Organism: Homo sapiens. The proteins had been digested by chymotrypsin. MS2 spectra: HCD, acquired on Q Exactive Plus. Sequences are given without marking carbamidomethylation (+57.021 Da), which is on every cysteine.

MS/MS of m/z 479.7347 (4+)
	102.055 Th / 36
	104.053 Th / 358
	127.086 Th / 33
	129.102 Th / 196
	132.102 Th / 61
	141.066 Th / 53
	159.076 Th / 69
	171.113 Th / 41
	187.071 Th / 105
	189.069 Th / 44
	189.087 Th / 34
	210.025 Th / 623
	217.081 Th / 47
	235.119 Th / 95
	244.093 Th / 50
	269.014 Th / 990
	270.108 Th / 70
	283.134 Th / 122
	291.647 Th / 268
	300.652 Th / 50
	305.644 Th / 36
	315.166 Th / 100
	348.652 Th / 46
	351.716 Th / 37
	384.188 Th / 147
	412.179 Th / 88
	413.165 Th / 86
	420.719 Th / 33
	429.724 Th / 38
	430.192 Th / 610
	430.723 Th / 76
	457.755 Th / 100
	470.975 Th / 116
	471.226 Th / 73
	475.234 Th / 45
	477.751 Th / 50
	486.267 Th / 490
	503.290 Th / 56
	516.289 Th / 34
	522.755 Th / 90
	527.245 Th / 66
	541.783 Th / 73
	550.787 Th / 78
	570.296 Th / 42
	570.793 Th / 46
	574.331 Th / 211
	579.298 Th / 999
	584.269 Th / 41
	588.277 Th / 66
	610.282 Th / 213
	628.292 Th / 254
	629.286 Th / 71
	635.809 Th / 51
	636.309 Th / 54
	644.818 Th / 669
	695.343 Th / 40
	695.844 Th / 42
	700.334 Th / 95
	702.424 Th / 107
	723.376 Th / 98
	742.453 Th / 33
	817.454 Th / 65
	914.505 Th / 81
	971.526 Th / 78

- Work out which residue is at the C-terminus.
  L/I = leucine or isoleucine.

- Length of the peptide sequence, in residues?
  It contains 18 residues.

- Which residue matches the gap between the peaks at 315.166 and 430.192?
  Gap 115.026: aspartate (D), residue mass 115.027.

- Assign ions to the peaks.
  102.06 [immonium E]; 104.05 [immonium M]; 132.10 [y1]; 159.08 [internal AD-CO]; 187.07 [internal AD]; 189.07 [internal MG]; 244.09 [internal GEG]; 270.11 [internal GPD]; 305.64 [b6-H2O++]; 315.17 [b3]; 351.72 [y6++]; 412.18 [b4-H2O]; 413.17 [b4-NH3]; 430.19 [b4]; 457.76 [y8++]; 475.23 [prec-H2O++++]; 477.75 [y9-NH3++]; 486.27 [y9++]; 503.29 [y4]; 527.25 [b5]; 541.78 [y10-H2O++]; 550.79 [y10++]; 570.30 [y11-H2O++]; 570.79 [y11-H2O++ M+1]; 574.33 [y5]; 579.30 [y11++]; 610.28 [b6-H2O]; 628.29 [b6]; 635.81 [y12-H2O++]; 636.31 [y12-NH3++]; 644.82 [y12++]; 695.34 [y13++]; 695.84 [y13++ M+1]; 702.42 [y6]; 817.45 [y7]; 914.51 [y8]; 971.53 [y9]

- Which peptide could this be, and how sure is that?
  KADDPTMGEGPDKARSQL, 0.99

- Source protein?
  Syntaxin-binding protein 1 (STXBP1, P61764), residues 213 to 230.

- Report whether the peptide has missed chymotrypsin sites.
  The peptide contains none.